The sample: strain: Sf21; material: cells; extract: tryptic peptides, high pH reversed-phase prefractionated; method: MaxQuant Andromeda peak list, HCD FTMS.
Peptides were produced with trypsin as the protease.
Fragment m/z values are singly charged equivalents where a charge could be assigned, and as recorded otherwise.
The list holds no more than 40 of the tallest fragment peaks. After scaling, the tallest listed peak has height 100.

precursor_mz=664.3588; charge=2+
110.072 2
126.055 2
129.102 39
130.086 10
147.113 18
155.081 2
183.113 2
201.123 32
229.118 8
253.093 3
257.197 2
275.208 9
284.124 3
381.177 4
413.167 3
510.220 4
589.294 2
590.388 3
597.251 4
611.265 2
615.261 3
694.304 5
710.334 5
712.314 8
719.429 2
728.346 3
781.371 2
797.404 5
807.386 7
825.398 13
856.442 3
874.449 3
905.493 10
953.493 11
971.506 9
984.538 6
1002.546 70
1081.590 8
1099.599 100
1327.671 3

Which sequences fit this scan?
DLPPGEETTIKK
Posterior probability: 0.99

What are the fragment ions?
129.102  y1-18
130.086  y1-17
147.113  y1
155.081  internal PG
201.123  a2
229.118  b2
257.197  y2-18
275.208  y2
284.124  internal PGE
381.177  internal PPGE
413.167  internal PGEE
510.220  internal PPGEE
590.388  y5
611.265  internal PPGEET
615.261  internal PGEETT
719.429  y6
905.493  y8
984.538  y9-18
1002.546  y9
1081.590  y10-18
1099.599  y10

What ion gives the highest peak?
At m/z 1099.599 the ion is y10, which denotes the last 10 residues (PPGEETTIKK), charge 1+.

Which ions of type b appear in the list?
b2.

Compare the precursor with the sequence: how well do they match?
Computed m/z 664.3588, giving 0.0 ppm error.